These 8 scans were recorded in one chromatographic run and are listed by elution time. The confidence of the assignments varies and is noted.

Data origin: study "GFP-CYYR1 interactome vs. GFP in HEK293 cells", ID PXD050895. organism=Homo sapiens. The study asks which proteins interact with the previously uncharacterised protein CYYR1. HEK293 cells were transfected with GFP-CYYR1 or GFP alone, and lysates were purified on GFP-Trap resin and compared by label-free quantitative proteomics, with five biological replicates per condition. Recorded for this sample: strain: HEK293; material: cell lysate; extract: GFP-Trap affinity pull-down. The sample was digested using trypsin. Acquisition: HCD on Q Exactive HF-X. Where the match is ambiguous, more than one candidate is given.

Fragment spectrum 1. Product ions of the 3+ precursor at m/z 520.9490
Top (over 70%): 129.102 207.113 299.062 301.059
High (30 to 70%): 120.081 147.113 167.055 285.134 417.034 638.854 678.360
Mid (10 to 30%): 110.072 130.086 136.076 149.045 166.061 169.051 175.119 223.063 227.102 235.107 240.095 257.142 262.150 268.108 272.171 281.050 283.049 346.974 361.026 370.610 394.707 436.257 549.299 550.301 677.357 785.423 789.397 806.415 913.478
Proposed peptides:
1) FHPELSKEHAPIR, 0.60
2) something else, 0.40
Peak labels:
b2: 285.134
y11²⁺: 638.854
imm. F: 120.081
y1: 175.119
imm. H: 110.072
a2: 257.142

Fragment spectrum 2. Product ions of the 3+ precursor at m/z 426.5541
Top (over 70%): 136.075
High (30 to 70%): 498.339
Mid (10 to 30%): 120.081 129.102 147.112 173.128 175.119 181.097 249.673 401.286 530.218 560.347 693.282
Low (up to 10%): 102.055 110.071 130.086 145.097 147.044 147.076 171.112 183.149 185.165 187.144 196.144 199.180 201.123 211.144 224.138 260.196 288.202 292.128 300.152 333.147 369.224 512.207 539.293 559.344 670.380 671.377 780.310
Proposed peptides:
1) EREDYSPLIR, 0.99
Share of listed intensity explained: 57%; Protein match: Ubiquitin-protein ligase E3A (UBE3A, Q05086)
Peak labels:
imm. Y: 136.075
y4: 498.339
y4²⁺: 249.673
b4: 530.218
y1: 175.119
b5: 693.282
y3: 401.286
y2: 288.202
b6: 780.310
b4-H2O: 512.207
internal PL: 211.144
a1: 102.055
internal PL-CO: 183.149

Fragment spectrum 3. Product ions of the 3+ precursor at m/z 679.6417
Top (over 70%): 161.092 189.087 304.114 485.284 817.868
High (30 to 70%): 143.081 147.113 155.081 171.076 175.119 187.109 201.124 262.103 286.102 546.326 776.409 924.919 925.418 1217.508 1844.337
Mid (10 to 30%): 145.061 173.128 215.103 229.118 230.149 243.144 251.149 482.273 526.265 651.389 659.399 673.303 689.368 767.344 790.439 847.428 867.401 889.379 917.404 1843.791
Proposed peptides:
1) TSDVTSTKGNEFEDYCLK, 0.99
Share of listed intensity explained: 61%; Protein match: Probable ATP-dependent RNA helicase DDX6 (DDX6, P26196)
Peak labels:
a2: 161.092
b2: 189.087
b3: 304.114
y14²⁺: 817.868
b3-H2O: 286.102
y1: 147.113
internal VT: 201.124
internal DV-CO: 187.109
y16²⁺ 13C: 925.418
y10: 1217.508
b2-H2O: 171.076
y16²⁺: 924.919
y4: 526.265
b16²⁺: 889.379
y13²⁺: 767.344
y15²⁺: 867.401
y7: 917.404
internal TK: 230.149
internal VT-CO: 173.128
internal DV: 215.103
y11²⁺: 673.303

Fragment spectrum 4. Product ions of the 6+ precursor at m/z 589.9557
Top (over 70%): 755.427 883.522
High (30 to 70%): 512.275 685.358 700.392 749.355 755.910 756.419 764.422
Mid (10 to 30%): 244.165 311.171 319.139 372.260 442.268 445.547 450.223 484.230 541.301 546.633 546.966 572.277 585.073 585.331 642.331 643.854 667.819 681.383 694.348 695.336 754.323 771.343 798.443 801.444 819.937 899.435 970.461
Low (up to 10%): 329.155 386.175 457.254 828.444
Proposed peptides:
1) PFSNSHNALKLRFPAEDEFPDLSAHNNHMAK, 0.60
2) something else, 0.40
Peak labels:
y12²⁺: 667.819
b17³⁺: 642.331
y12³⁺: 445.547

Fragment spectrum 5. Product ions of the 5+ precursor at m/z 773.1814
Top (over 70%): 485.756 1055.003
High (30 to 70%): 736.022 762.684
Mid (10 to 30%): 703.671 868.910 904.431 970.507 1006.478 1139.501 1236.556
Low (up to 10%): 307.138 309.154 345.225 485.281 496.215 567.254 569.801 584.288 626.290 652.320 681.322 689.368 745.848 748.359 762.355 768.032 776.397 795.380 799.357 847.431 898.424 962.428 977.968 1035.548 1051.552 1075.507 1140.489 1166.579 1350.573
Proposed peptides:
1) KYLKPSGNMFPTIGDVHLAPFTDEQLYM[+15.9949]EQFTK, 0.60
2) something else, 0.40
Peak labels:
y7: 962.428
y6: 799.357
b10: 1166.579
y8: 1075.507
y7-CH4SO: 898.424
b19²⁺: 1035.548
y5: 652.320

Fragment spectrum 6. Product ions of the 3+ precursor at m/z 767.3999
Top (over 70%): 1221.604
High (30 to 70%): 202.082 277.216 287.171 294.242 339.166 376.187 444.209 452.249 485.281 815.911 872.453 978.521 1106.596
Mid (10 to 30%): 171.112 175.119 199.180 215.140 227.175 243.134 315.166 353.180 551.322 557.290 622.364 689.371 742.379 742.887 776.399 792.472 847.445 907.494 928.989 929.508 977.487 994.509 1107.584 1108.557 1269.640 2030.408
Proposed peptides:
1) SGGLEIIFDVYQADAVATFRK, 0.99
Share of listed intensity explained: 47%; Protein match: tRNA-splicing endonuclease subunit Sen54 (TSEN54, Q7Z6J9)
Peak labels:
b3: 202.082
y15²⁺: 872.453
y9: 978.521
y10: 1106.596
a4: 287.171
y14²⁺: 815.911
internal IFD: 376.187
b5: 444.209
y5: 622.364
y4: 551.322
y11: 1269.640
b4: 315.166
y8: 907.494
y7: 792.472
y16²⁺: 928.989
b6: 557.290
y13²⁺ 13C: 742.887
y13²⁺: 742.379

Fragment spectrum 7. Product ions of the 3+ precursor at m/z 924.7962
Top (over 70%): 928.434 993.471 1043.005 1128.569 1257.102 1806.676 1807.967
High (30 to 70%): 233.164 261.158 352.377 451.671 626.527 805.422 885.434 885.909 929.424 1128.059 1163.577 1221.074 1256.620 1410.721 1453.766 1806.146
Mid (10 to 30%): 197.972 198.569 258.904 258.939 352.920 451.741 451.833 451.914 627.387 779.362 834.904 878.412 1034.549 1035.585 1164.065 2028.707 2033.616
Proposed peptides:
1) LFADAGLVCITSFISPYTQDRNNAR, 0.90
Share of listed intensity explained: 32%; Protein match: Bifunctional 3'-phosphoadenosine 5'-phosphosulfate synthase 1 (PAPSS1, O43252)
Peak labels:
y20²⁺ 13C: 1128.569
y18²⁺: 1043.005
y17²⁺: 993.471
a2: 233.164
b2: 261.158
y20²⁺: 1128.059
y23²⁺: 1256.620
y21²⁺: 1163.577
y15²⁺: 885.434
y14²⁺: 834.904

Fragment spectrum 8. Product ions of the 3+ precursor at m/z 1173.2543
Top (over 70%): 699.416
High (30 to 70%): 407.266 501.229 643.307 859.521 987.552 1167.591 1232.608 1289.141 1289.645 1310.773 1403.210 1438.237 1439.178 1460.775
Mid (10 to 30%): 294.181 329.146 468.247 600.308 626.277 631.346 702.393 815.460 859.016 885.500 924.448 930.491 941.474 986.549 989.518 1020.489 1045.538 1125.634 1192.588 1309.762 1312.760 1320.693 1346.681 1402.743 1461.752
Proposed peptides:
1) NVDSNLANLIMNEIVDNGTAVKFDDIAGQDLAK, 0.90
Share of listed intensity explained: 39%; Protein match: Spastin (SPAST, Q9UBP0)
Peak labels:
y24²⁺ 13C: 1289.645
y23²⁺: 1232.608
y27²⁺: 1438.237
b6: 643.307
prec-NH3³⁺: 1167.591
y24²⁺: 1289.141
y13-NH3: 1402.743
y12: 1320.693
y11: 1192.588
y6: 631.346
b9: 941.474
y9: 930.491
y8: 815.460
b6-NH3: 626.277
b9-NH3: 924.448
b3: 329.146
y20²⁺: 1045.538